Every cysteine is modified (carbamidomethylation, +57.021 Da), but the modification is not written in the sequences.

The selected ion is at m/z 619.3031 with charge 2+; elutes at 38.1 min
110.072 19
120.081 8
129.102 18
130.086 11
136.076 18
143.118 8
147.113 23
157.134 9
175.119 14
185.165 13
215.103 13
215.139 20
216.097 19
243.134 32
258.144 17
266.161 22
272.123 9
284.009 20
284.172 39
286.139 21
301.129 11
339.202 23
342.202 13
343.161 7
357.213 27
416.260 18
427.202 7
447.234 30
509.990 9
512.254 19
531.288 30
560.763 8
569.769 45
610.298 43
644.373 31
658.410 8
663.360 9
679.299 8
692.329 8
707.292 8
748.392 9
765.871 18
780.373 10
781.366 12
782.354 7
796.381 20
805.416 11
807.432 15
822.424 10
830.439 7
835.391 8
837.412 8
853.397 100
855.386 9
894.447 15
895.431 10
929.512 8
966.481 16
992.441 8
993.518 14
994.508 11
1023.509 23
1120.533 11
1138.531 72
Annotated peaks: 147.113 -> y(1) +K | 284.172 -> y(2) +H | 447.234 -> y(3) +Y | 610.298 -> y(4) +Y | 796.381 -> y(5) +W | 853.397 -> y(6) +G | 427.202 -> y(6)++ | 966.481 -> y(7) +L | 1023.509 -> y(8) +G | 512.254 -> y(8)++ | 1138.531 -> y(9) +N(+0.98) | 569.769 -> y(9)++ | 215.103 -> b(2) +VN(+0.98) | 272.123 -> b(3) +G | 129.102 -> y(1)-H2O | 130.086 -> y(1)-NH3 | 266.161 -> y(2)-H2O | 286.139 -> int N(+0.98)GL | 301.129 -> int YH | 343.161 -> int N(+0.98)GLG | 110.072 -> immonium H | 136.076 -> immonium Y
What it could be: {"VN(+0.98)GLGWYYHK": 0.99}
Mods: deamidation on N2; Formula: C60H80N14O15; Precursor error: -0.9 ppm; Share of listed intensity explained: 51%; Backbone bonds with an ion: 9 of 9; Protein: Protein sel-1 homolog 3 (SEL1L3, Q68CR1); Position in protein: 766-775; Protein's organism: Homo sapiens; Neutral mass: 1236.592 Da; Order taken from the database: none

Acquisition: Organism: Homo sapiens. The experiment used HCD for fragmentation.